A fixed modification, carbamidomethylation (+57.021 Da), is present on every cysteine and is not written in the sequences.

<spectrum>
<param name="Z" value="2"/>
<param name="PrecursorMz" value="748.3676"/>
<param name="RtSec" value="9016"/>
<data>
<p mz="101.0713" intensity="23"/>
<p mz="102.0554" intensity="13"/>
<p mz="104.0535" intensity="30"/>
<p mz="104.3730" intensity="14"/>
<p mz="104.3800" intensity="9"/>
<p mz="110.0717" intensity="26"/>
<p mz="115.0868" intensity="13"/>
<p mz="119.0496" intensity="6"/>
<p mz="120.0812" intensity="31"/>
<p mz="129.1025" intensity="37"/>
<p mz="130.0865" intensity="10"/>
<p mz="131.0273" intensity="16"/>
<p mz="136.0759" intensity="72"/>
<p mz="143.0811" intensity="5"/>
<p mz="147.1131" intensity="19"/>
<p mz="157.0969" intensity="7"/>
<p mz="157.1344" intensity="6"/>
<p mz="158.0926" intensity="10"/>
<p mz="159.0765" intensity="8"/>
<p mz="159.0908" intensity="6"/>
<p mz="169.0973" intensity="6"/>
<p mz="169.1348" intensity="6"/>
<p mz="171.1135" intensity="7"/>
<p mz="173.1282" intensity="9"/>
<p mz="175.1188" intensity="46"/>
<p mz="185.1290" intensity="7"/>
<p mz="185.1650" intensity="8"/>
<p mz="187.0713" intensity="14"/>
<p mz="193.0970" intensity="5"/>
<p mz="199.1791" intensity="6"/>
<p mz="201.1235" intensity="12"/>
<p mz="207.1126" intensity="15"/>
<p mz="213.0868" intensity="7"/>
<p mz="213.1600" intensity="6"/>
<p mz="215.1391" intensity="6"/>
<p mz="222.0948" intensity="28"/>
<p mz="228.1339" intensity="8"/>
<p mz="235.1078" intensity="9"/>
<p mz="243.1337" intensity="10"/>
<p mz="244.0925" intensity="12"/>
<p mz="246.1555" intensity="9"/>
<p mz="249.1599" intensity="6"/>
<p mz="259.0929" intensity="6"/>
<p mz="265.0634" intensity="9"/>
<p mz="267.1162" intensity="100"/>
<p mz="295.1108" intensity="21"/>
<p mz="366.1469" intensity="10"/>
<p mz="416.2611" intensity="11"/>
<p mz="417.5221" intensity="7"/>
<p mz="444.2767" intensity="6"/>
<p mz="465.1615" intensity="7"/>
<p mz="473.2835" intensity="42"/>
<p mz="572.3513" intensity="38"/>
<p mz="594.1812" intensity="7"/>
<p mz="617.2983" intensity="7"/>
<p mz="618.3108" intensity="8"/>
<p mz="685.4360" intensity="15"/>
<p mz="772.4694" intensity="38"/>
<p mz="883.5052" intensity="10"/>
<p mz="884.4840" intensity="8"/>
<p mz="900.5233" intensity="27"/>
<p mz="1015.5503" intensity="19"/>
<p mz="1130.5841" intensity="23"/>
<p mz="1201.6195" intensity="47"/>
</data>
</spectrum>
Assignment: MYADDQSIVGGLAR (confident)
Formula: C63H102N18O22S | Calculated mass: 1494.7137 Da | Explained intensity: 71% | Cleavages seen: 11 of 13 | Observed mass: 1494.721 Da | Order taken from the database: M1-Y2, G11-L12
Peaks accounted for: a2 at 267.1162, imm(Y) at 136.0759, y12 at 1201.6195, y1 at 175.1188, y5 at 473.2835, y8 at 772.4694, y6 at 572.3513, internal VG-CO at 129.1025, imm(M) at 104.0535, y9 at 900.5233, imm(Q) at 101.0713, y11 at 1130.5841, b2 at 295.1108, y10 at 1015.5503, y7 at 685.4360, internal YA-CO at 207.1126, internal AD at 187.0713, internal SI at 201.1235, internal DQ at 244.0925, y4 at 416.2611, y1-NH3 at 158.0926, y9-NH3 at 883.5052, b3 at 366.1469, y2 at 246.1555, internal YA at 235.1078, internal SI-CO at 173.1282, internal IV-CO at 185.1650, internal AD-CO at 159.0765, internal GGL at 228.1339, internal YADD at 465.1615, internal VG at 157.0969, internal GL at 171.1135, internal LA at 185.1290, internal IV at 213.1600, internal LA-CO at 157.1344

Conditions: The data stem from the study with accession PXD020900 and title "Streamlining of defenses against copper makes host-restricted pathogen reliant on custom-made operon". The sample material stems from Bordetella bronchiseptica. Conditions of this sample: material: cells; medium: Stainer-Scholte medium. Proteolysis was carried out with trypsin. Data acquired on Q Exactive.